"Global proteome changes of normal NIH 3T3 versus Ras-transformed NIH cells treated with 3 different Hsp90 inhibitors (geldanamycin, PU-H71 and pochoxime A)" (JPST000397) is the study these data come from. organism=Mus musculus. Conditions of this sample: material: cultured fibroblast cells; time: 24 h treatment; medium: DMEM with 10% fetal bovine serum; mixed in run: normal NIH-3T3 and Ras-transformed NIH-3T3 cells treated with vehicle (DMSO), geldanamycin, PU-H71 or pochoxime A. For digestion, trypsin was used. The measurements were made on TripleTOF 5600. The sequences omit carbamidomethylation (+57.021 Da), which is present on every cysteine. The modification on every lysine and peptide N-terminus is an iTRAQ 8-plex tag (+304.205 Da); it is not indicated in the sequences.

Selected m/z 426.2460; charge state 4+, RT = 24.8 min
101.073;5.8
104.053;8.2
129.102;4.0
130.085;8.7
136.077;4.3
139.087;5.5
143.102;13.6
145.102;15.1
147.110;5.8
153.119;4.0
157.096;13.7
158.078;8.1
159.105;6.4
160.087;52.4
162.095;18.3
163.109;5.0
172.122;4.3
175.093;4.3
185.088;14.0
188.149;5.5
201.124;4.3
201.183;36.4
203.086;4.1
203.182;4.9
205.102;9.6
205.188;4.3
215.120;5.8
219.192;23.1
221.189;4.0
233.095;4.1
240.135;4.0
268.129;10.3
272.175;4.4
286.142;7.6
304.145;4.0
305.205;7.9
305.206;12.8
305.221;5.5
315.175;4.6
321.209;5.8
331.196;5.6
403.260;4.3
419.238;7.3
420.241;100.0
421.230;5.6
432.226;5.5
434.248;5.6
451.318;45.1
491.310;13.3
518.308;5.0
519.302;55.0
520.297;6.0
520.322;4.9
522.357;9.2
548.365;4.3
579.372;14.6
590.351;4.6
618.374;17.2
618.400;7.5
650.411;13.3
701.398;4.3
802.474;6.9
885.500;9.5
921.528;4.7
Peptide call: DVVTTTMAGAK
How sure: 99%
Close rivals: none close
Formula: C59[13C]14H128N18[15N]2O23S | Theoretical neutral mass: 1700.9592 Da | Matched intensity: 39% | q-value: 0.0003 | Organism: Mus musculus | Neutral mass: 1700.955 Da
Fragment annotation:
104.053,immonium M
420.241,b1
451.318,y1
491.310,a2
519.302,b2
522.357,y2
579.372,y3
618.374,b3
650.411,y4
802.474,b5-H2O
921.528,b6